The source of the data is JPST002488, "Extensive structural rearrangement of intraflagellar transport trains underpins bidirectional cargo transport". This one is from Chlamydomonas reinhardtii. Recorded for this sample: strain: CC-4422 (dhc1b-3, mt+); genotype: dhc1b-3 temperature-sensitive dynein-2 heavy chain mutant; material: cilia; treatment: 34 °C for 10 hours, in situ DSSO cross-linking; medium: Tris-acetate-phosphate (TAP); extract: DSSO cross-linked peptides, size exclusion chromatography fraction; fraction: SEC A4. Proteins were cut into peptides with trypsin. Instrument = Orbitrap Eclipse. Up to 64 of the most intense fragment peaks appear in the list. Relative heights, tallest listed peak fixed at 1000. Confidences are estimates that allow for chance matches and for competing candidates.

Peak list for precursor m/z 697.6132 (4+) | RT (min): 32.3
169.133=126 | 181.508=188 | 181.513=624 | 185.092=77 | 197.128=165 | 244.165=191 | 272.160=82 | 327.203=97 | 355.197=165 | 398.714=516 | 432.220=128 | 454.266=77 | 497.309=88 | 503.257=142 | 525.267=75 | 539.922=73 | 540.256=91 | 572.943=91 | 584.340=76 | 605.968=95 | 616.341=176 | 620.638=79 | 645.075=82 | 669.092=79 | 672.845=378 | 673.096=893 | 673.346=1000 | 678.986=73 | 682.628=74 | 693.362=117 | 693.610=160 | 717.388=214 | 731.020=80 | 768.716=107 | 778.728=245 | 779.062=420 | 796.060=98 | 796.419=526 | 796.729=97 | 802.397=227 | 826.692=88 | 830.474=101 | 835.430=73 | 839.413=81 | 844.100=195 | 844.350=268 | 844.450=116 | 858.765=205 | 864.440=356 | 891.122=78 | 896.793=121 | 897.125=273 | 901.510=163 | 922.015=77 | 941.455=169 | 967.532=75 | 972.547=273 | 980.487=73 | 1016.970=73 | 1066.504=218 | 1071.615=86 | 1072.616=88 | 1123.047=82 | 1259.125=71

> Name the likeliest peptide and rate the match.
VPSGLPELLHC(cam)TGM(ox)AHVAALTLAAEGR
P(correct): 0.99

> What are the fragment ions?
169.133  a2
197.128  b2
355.197  internal PSGL
432.220  y4
454.266  b5
503.257  y5
572.943  b16^3
605.968  b17^3
616.341  y6
672.845  y26^4
673.096  y26^4 13C
673.346  y26^4 13C2
693.362  parent-NH3^4
693.610  parent-NH3^4 13C
717.388  y7
778.728  y22^3
779.062  y22^3 13C
830.474  y8
835.430  y24^3
864.440  y25^3
896.793  y26^3
897.125  y26^3 13C
901.510  y9
941.455  y18^2
972.547  y10
1071.615  y11
1072.616  y11 13C